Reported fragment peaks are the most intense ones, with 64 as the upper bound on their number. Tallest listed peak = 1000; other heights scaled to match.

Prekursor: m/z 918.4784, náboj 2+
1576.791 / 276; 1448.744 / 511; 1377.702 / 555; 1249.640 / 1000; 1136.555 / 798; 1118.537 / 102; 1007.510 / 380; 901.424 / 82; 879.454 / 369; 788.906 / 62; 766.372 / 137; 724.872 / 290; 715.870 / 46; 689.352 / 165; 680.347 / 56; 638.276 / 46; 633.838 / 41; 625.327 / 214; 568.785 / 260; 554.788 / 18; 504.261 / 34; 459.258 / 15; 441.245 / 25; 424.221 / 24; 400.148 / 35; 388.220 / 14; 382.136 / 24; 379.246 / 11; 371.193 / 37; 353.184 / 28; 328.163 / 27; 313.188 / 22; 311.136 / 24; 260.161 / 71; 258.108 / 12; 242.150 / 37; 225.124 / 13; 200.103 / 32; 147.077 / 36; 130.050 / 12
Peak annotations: 130.050 [y1-NH3]; 147.077 [y1]; 200.103 [int QA]; 242.150 [y2-H2O]; 258.108 [int QE]; 260.161 [y2]; 313.188 [int LQA]; 328.163 [int QAQ]; 371.193 [y3-NH3]; 379.246 [b3]; 388.220 [y3]; 441.245 [y4-H2O]; 459.258 [y4]; 504.261 [b8^2]; 568.785 [b9^2]; 625.327 [b10^2]; 680.347 [b11-H2O^2]; 689.352 [b11^2]; 715.870 [b12-H2O^2]; 724.872 [b12^2]; 766.372 [b6]; 788.906 [b13^2]; 879.454 [b7]; 1007.510 [b8]; 1118.537 [b9-H2O]; 1136.555 [b9]; 1249.640 [b10]; 1377.702 [b11]; 1448.744 [b12]; 1576.791 [b13]
Hits: {"KLHEEEIQELQAQIQ": "99%"}
Error: -0.1 ppm
Bond coverage: 10 of 14
Protein: Vimentin (VIM, P08670)
Position in protein: 236-250
Cleavage: one end was not made by the enzyme
Order taken from the database: K1-H3

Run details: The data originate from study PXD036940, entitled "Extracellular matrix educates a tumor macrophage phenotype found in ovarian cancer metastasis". Biological source: Homo sapiens. Sample conditions: clinical group: ovarian cancer metastasis; extract: ECM enrichment, urea solubilization, trypsin digest. The peptides result from digestion with trypsin. Measurements were performed with Q Exactive as the instrument.